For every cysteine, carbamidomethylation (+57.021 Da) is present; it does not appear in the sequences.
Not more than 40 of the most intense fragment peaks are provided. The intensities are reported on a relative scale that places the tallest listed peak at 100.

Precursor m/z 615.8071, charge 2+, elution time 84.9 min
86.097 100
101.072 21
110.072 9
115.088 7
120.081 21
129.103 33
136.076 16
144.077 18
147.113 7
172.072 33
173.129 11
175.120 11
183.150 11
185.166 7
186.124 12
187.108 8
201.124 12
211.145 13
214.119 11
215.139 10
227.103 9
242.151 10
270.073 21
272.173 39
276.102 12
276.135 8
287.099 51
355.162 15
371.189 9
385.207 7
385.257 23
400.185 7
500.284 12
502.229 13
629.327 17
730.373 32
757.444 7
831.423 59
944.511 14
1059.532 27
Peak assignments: 175.120 y1 +R | 272.173 y2 +P | 385.257 y3 +I | 500.284 y4 +D | 629.327 y5 +E | 730.373 y6 +T | 831.423 y7 +T | 944.511 y8 +L | 1059.532 y9 +D | 172.072 b1 +(carb)-Q | 287.099 b2 +D | 400.185 b3 +L | 270.073 b2-NH3 | 144.077 a1 | 183.150 internal-IP-CO | 211.145 internal-IP | 215.139 internal-LT | 86.097 immonium L/I | 101.072 immonium Q
First choice: (carb)-QDLTTEDIPR
ID confidence: strong, 90%
Formula: C50H83N15O21
Theoretical neutral mass: 1229.5888 Da
Matched intensity: 68%
Bond coverage: 9 of 9
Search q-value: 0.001
From protein: Vitellogenin (NEMVEDRAFT_v1g205229, A7S177)
Protein's organism: Nematostella vectensis
Precursor neutral mass: 1229.600 Da

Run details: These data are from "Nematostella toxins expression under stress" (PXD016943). The sample material stems from Nematostella vectensis. Experimental condition: material: whole polyps (3 females pooled); strain: North Carolina population; treatment: control (20 °C, normal conditions). Digestion of the proteins employed trypsin. Mass spectrometer Q Exactive, fragmentation HCD.